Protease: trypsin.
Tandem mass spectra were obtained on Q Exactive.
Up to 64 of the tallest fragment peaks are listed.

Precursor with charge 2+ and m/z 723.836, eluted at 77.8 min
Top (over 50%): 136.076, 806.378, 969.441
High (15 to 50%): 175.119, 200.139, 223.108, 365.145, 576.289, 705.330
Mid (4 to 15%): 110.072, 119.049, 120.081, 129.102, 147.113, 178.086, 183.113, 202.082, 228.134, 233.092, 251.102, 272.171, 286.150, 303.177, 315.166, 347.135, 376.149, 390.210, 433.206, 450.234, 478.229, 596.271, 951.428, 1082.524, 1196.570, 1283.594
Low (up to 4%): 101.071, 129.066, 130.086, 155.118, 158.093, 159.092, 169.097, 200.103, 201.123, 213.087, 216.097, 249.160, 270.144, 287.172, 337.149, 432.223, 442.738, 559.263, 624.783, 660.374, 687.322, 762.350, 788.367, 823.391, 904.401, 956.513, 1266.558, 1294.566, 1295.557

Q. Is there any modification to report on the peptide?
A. No modification to report.

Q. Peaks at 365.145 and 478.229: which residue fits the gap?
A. Measured gap 113.084 versus residue mass 113.084: a match to leucine or isoleucine (L/I).

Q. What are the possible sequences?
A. YSNIYTEWSQR (0.99)

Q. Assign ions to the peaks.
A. {"175.119": "y1", "303.177": "y2", "390.210": "y3", "576.289": "y4", "705.330": "y5", "806.378": "y6", "969.441": "y7", "1082.524": "y8", "1196.570": "y9", "1283.594": "y10", "251.102": "b2", "365.145": "b3", "478.229": "b4", "158.093": "y1-NH3", "286.150": "y2-NH3", "559.263": "y4-NH3", "687.322": "y5-H2O", "788.367": "y6-H2O", "951.428": "y7-H2O", "233.092": "b2-H2O", "347.135": "b3-H2O", "223.108": "a2", "337.149": "a3", "450.234": "a4", "200.139": "NI-CO internal", "202.082": "SN internal", "216.097": "SQ internal", "228.134": "NI internal", "315.166": "SNI internal", "101.071": "immonium Q", "136.076": "immonium Y", "159.092": "immonium W"}

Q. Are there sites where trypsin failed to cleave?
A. It has none.